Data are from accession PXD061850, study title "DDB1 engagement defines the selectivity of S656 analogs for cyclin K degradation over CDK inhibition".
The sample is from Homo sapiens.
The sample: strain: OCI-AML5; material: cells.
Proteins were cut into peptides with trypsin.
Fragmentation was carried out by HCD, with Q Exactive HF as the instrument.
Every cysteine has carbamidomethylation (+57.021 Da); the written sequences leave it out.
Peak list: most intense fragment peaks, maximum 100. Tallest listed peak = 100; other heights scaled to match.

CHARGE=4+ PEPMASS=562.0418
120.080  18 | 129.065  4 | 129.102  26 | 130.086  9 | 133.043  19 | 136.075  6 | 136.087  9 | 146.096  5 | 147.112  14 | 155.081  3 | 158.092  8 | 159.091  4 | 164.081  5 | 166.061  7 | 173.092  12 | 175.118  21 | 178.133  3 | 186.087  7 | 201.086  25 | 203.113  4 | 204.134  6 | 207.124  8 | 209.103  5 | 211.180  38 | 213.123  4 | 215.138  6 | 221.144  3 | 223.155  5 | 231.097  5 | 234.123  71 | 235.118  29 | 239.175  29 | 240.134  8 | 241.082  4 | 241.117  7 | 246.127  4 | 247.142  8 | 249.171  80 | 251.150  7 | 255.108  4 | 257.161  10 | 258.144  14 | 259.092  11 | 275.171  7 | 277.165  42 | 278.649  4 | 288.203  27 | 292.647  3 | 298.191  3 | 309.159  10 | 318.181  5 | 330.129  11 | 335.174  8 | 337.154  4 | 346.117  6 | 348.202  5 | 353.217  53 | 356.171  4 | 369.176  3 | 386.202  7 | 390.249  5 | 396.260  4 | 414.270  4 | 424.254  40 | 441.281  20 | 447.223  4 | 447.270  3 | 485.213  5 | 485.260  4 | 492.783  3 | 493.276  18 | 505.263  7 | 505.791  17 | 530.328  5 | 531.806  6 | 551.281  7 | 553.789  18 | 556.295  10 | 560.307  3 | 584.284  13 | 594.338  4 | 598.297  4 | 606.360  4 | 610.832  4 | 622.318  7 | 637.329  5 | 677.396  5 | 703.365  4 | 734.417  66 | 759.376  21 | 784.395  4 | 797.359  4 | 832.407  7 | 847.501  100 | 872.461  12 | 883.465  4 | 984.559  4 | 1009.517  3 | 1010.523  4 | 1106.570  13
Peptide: [+26.0157]-LVNACLAEELPHIHAFEQK
How sure: fairly high, 90%
PTMs: an acetaldehyde adduct on the N-terminus
Cleavages seen: 12 of 18
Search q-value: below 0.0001
Source protein: BolA-like protein 2 (BOLA2, Q9H3K6)
Protein positions: 55-73
Precursor neutral mass: 2244.138 Da
Order not shown by the fragments: L1-V2, L6-L10, F16-E17
Peak annotations: 147.112 (y1); 275.171 (y2); 551.281 (y4); 622.318 (y5); 759.376 (y6); 872.461 (y7); 1009.517 (y8); 505.263 (y8(2+)); 1106.570 (y9); 553.789 (y9(2+)); 239.175 (b2); 353.217 (b3); 424.254 (b4); 584.284 (b5); 129.102 (y1-18); 130.086 (y1-17); 257.161 (y2-18); 258.144 (y2-17); 386.202 (y3-18); 211.180 (a2); 396.260 (a4); 330.129 (int. AEE); 346.117 (int. NAC); 348.202 (int. LPH); 356.171 (int. HAF); 485.213 (int. HAFE); 485.260 (int. PHIH); 556.295 (int. PHIHA); 703.365 (int. PHIHAF); 120.080 (immonium F); 133.043 (immonium C(cam)); 1010.523 (y8 isotope)